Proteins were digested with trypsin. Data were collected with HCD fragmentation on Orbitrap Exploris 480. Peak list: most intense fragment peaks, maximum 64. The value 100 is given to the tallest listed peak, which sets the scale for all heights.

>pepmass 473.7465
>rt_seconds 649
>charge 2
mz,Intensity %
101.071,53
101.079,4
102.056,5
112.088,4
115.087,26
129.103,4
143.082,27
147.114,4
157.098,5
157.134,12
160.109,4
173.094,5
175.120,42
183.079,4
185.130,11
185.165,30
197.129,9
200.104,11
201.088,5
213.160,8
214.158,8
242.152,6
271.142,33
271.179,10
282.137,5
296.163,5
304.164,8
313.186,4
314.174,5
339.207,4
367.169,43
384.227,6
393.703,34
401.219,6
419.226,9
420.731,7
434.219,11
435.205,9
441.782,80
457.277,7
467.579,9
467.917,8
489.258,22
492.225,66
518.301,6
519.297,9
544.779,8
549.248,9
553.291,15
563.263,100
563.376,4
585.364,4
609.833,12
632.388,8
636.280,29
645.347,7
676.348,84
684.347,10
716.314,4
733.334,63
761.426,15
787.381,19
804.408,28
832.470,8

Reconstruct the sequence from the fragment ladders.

The uncharged mass of the precursor at m/z 473.7465 (2+) is 945.478 Da.

y series | from C-terminus | start H2O + H+ (19.018):
y1 175.120: +156.102 = R
y2 304.164: +129.044 = E
y3 435.205: +131.041 = M
y4 492.225: +57.020 = G
y5 563.263: +71.038 = A
y6 676.348: +113.085 = L/I
y7 804.408: +128.060 = Q
From the final y ion to the whole peptide (MH+): 142.08 = perhaps A + A

We read the b series from the N-terminus, starting from a proton (1.007):
b2 143.082: +142.075 = perhaps A + A
b3 271.142: +128.060 = Q
b4 384.227: +113.085 = L/I

From these steps alone: <gap 142.075>QLAGMER. I and L are not distinguished.

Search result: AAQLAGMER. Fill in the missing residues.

Gap 142.075 -> AA (142.074)
Total: 945.470 Da calculated, 945.478 Da from the precursor.

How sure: 0.99
Assigned peaks: 101.071 -> imm(Q); 102.056 -> imm(E); 112.088 -> imm(R-NH3); 115.087 -> a2; 143.082 -> b2; 157.134 -> int(LA-CO); 175.120 -> y1; 185.130 -> int(LA); 200.104 -> int(AQ); 214.158 -> int(QL-CO); 242.152 -> int(QL); 271.142 -> b3; 282.137 -> y5++; 304.164 -> y2; 313.186 -> int(AQL); 384.227 -> b4; 393.703 -> y7-H2O++; 435.205 -> y3; 492.225 -> y4; 563.263 -> y5; 676.348 -> y6; 787.381 -> y7-NH3; 804.408 -> y7